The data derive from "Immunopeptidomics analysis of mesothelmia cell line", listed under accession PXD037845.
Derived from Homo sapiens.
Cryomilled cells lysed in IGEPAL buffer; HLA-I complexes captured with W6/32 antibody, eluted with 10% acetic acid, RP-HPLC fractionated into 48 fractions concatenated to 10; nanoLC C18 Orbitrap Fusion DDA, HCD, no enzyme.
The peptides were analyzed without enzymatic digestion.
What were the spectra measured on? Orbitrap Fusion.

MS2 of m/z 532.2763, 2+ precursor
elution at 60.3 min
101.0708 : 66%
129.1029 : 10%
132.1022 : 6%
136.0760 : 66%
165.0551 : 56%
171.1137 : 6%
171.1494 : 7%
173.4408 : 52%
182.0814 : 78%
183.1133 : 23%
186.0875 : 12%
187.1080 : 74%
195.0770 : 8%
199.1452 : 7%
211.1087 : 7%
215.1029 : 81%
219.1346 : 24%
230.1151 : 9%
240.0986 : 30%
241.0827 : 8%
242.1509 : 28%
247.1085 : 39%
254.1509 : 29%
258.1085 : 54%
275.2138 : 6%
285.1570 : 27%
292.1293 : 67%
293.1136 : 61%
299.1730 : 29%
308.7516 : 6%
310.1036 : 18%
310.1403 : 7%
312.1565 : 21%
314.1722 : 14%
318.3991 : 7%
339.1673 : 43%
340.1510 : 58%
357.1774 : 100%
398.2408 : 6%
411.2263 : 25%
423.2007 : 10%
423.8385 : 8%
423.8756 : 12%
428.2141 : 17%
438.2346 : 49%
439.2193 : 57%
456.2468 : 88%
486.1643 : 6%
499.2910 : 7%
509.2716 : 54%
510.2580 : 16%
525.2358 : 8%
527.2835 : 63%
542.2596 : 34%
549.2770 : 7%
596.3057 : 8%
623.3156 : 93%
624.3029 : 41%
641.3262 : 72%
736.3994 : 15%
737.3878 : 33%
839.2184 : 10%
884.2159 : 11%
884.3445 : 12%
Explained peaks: 182.0814 = y1; 310.1403 = y2; 258.1085 = b2; 357.1774 = b3; 456.2468 = b4; 527.2835 = b5; 641.3262 = b6; 292.1293 = y2-18; 293.1136 = y2-17; 240.0986 = b2-18; 241.0827 = b2-17; 339.1673 = b3-18; 340.1510 = b3-17; 438.2346 = b4-18; 439.2193 = b4-17; 509.2716 = b5-18; 510.2580 = b5-17; 623.3156 = b6-18; 624.3029 = b6-17; 736.3994 = b7-18; 737.3878 = b7-17; 101.0708 = a1; 230.1151 = a2; 499.2910 = a5; 171.1137 = internal VA; 171.1494 = internal VV-28; 186.0875 = internal AN; 199.1452 = internal VV; 242.1509 = internal LQ; 285.1570 = internal VAN; 299.1730 = internal ANL; 398.2408 = internal VANL; 136.0760 = imm(Y)
Hits: {"QEVVANLQY": "secure, 99%"}
Molecular formula: C47H74N12O16 | Monoisotopic mass: 1062.5346 Da | Error: +3.3 ppm | Intensity explained: 68% | Cleavages seen: 7 of 8 | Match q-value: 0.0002 | Protein: DNA damage-binding protein 1 (DDB1, Q16531) | Protein's organism: Homo sapiens | Neutral mass: 1062.538 Da | Order not shown by the fragments: Q1-E2